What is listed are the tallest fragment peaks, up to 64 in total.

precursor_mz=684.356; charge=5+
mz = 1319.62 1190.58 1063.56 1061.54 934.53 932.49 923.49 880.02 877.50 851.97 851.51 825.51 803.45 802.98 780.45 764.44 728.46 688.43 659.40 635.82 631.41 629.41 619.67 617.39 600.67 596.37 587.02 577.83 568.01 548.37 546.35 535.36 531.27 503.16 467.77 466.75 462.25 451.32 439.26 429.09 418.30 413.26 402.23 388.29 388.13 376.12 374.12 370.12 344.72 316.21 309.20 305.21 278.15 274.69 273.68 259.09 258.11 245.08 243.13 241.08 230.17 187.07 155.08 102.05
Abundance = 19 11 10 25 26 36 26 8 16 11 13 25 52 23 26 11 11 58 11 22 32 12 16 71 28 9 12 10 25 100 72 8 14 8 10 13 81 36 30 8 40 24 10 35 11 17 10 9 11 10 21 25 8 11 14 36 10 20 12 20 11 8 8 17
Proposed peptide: [TMTpro]-LQAADEEEELEGPPSYK[TMTpro]PPT[Phospho]PK[TMTpro] 99%
Formula: C131[13C]21H241N28[15N]6O51P
Theoretical neutral mass: 3416.7574 Da
Share of listed intensity explained: 78%
Backbone bonds with an ion: 15 of 21
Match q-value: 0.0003
Peaks accounted for: [(102.05, "imm(E)"), (155.08, "internal-GP"), (187.07, "internal-AD"), (241.08, "internal-EE-H2O"), (243.13, "internal-EL"), (245.08, "internal-DE"), (258.11, "internal-AAD"), (259.09, "internal-EE"), (274.69, "y2(2+)"), (305.21, "cleaved tag"), (316.21, "y3-H3PO4(2+)"), (370.12, "internal-EEE-H2O"), (374.12, "internal-DEE"), (376.12, "internal-PPT[Phospho]"), (388.13, "internal-EEE"), (413.26, "y5-H3PO4(2+)"), (418.30, "b1"), (451.32, "y1"), (462.25, "y5(2+)"), (503.16, "internal-DEEE"), (546.35, "b2"), (548.37, "y2"), (596.37, "internal-YK[TMTpro]"), (600.67, "y10(3+)"), (617.39, "b3"), (619.67, "y11(3+)"), (629.41, "y6-H3PO4(2+)"), (631.41, "y3-H3PO4"), (688.43, "b4"), (728.46, "y4-H3PO4"), (780.45, "internal-PSYK[TMTpro]"), (802.98, "y9-H3PO4(2+)"), (803.45, "b5"), (825.51, "y5-H3PO4"), (851.51, "y10-H3PO4(2+)"), (851.97, "y9(2+)"), (877.50, "internal-PPSYK[TMTpro]"), (880.02, "y11-H3PO4(2+)"), (923.49, "y5"), (932.49, "b6"), (1061.54, "b7"), (1190.58, "b8"), (1319.62, "b9")]

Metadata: Experimental condition: fraction: 6. The sample was digested using trypsin. The technique used to fragment the peptides was HCD.